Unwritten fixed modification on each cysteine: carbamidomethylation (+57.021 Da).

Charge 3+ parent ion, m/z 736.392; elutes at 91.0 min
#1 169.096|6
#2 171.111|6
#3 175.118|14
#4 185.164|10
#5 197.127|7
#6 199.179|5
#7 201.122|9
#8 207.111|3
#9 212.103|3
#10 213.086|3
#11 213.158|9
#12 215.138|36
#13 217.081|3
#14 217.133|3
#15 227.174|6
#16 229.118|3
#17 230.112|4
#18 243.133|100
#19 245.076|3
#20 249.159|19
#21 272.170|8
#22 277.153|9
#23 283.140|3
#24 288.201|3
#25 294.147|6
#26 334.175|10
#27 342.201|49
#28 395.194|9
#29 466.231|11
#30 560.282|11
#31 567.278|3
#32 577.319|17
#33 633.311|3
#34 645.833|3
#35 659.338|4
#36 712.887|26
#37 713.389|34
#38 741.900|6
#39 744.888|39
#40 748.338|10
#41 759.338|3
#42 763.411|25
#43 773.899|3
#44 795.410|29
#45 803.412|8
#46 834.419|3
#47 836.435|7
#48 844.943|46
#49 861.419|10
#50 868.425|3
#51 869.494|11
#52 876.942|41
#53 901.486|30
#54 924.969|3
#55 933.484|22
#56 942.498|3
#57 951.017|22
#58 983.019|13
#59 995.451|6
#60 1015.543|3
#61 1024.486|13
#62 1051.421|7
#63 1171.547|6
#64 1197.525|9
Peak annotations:
169.096 internal PA
175.118 y1
185.164 internal VL-CO
201.122 internal EV-CO
213.158 internal VL
215.138 a2
229.118 internal EV
243.133 b2
249.159 internal LY-CO
272.170 y2
277.153 internal LY
342.201 b3
395.194 internal PEPA
577.319 y5
645.833 y11²⁺
712.887 y13-CH4SO²⁺
713.389 y13-CH4SO²⁺ isotope
744.888 y13²⁺
763.411 y14-CH4SO²⁺
795.410 y14²⁺
803.412 y7
844.943 y15-CH4SO²⁺
868.425 y15-NH3²⁺
876.942 y15²⁺
901.486 y16-CH4SO²⁺
924.969 y16-NH3²⁺
933.484 y16²⁺
951.017 y17-CH4SO²⁺
983.019 y17²⁺
Putative peptide: IEVLYTPTAM[Oxidation]IRPEPAHPR
Assignment confidence: secure
Formula: C99H159N27O28S
Cleavages seen: 10 of 18
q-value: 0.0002
Protein match: Cell adhesion molecule 3 (Cadm3, Q99N28)
Protein positions: 225-243
Taxon: Mus musculus
Neutral mass: 2206.154 Da

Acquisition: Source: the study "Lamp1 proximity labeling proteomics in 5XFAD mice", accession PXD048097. The material is from Mus musculus. Conditions of this sample: treatment: proximity labeling with Lamp1 bait. The proteins underwent trypsin digestion. Mass spectrometer: Q Exactive. Fragmentation method: HCD.